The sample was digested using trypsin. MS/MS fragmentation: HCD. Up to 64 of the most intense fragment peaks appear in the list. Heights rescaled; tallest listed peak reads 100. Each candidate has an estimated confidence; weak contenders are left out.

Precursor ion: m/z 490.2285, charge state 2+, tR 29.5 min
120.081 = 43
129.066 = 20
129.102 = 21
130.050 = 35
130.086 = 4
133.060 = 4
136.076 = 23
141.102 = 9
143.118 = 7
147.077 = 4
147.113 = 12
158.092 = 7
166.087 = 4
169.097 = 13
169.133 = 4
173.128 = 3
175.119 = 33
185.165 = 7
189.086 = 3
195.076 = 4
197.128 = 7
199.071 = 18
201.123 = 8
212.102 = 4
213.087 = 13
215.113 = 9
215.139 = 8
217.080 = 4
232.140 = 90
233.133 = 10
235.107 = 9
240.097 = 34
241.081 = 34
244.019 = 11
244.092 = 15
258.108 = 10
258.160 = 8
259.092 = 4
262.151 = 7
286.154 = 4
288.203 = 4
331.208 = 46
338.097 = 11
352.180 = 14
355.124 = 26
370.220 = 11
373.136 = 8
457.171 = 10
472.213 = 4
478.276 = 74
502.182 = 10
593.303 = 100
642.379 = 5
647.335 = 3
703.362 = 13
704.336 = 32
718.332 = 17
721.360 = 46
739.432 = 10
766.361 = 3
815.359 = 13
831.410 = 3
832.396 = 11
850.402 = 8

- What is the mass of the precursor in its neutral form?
  The calculation (m/z − 1.00728) × 2 returns 978.442 Da.

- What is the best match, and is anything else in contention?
  [Acetyl]-SEQDFVGR [99%]

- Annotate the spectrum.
  120.08	imm(F)
130.05	b1
158.09	y1-NH3
175.12	y1
215.11	y2-NH3
232.14	y2
240.10	int(EQ-H2O)
241.08	b2-H2O
244.09	int(QD)
258.11	int(EQ)
259.09	b2
331.21	y3
352.18	y6-H2O 2+
355.12	int(EQD-H2O)
373.14	int(EQD)
478.28	y4
502.18	b4
593.30	y5
704.34	y6-NH3
721.36	y6
832.40	y7-H2O
850.40	y7

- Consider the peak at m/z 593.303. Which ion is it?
  m/z 593.303 is labelled y5, which refers to the last 5 residues (DFVGR), charge 1+.

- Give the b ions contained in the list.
  b1, b2 and b4.

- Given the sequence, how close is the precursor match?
  From the calculated m/z, 490.2276, an error of +1.8 ppm follows.